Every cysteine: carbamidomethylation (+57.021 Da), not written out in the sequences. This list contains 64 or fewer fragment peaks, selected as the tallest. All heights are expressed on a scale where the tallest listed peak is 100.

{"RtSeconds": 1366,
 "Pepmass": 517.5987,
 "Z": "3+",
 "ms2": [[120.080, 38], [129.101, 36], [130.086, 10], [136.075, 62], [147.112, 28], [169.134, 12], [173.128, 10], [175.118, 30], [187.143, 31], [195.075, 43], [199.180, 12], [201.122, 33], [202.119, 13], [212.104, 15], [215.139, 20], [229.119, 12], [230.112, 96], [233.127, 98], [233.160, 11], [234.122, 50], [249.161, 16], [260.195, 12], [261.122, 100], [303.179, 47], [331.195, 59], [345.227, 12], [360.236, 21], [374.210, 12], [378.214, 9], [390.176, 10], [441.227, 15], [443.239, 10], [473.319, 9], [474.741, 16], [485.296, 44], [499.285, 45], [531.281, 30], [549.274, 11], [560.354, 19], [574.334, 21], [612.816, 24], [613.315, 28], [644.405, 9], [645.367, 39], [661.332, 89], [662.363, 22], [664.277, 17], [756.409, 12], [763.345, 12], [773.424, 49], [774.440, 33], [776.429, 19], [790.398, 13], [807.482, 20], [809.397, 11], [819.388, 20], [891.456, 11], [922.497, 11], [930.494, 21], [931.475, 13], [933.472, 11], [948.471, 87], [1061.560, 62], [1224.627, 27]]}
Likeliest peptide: TQPYIGDDTSIGRK
Confidence: 99%
Alternatives: none found
Molecular formula: C66H107N19O24
Explained intensity: 40%
Backbone bonds with an ion: 10 of 13
Protein: Phosphatidylinositol 3,4,5-trisphosphate 3-phosphatase and dual-specificity protein phosphatase daf-18 (daf-18, G5EE01)
Ion assignments: {"y1": 147.11, "y3": 360.24, "y4": 473.32, "y5": 560.35, "y7": 776.43, "y8": 891.46, "y9": 948.47, "y9^2": 474.74, "y10": 1061.56, "y10^2": 531.28, "y11": 1224.63, "y11^2": 612.82, "y12^2": 661.33, "y12^3": 441.23, "b2": 230.11, "y1-H2O": 129.10, "y1-NH3": 130.09, "b2-H2O": 212.10, "a2": 202.12, "PYI internal": 374.21, "immonium Y": 136.08, "y11^2+i": 613.32}

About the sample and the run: Sample organism: Caenorhabditis elegans. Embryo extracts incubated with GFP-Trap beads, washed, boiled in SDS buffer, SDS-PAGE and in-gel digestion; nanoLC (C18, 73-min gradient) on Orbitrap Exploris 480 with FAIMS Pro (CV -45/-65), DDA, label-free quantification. Sample conditions: material: embryos; treatment: heat stress (26 °C); extract: GFP-Trap immunoprecipitation. Cleavage enzyme: trypsin. MS2 spectra: HCD, acquired on Orbitrap Exploris 480.